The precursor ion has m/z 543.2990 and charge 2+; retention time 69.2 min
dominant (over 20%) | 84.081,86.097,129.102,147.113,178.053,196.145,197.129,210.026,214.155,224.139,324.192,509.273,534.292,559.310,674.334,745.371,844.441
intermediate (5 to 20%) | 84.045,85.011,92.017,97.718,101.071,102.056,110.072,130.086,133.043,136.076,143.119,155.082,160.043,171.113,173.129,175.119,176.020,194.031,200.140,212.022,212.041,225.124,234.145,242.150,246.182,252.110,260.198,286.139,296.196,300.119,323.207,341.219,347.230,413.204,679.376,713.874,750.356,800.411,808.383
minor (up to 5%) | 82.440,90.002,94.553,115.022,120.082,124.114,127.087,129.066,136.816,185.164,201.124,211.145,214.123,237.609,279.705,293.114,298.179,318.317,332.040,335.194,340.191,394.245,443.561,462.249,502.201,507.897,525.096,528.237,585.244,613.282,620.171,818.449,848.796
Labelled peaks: [(559.310, "y5"), (745.371, "y7"), (129.102, "y1-H2O"), (214.155, "a2"), (86.097, "immonium L/I"), (147.113, "y1"), (534.292, "parent-H2O²⁺"), (844.441, "y8"), (84.081, "immonium K-NH3"), (509.273, "b5-H2O"), (224.139, "b2-H2O"), (674.334, "y6"), (324.192, "b3-NH3"), (130.086, "y1-NH3"), (242.150, "b2"), (347.230, "y3"), (84.045, "immonium Q-NH3"), (286.139, "int(VAD)"), (101.071, "a1"), (171.113, "int(VA)"), (808.383, "b8-H2O"), (225.124, "b2-NH3"), (341.219, "b3"), (323.207, "b3-H2O"), (173.129, "int(SL-CO)"), (143.119, "int(VA-CO)"), (300.119, "int(PDS)"), (413.204, "int(PDSL)"), (260.198, "y2"), (394.245, "b4-H2O"), (462.249, "y4"), (201.124, "int(SL)")]
Sequence: QLVADPDSLK
Conf.: high, 90%
Other candidates: n/a
Mods: none | Elemental formula: C47H80N12O17 | Monoisotopic mass: 1084.5764 Da | Error: +6.4 ppm | Cleavages seen: 8 of 9 | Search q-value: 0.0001 | Observed mass: 1084.583 Da

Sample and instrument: Biological source: Drosophila melanogaster. Sample conditions: material: whole adult flies; extract: anti-GFP immunoprecipitate. The proteins had been digested by trypsin. Acquisition was done on Q Exactive.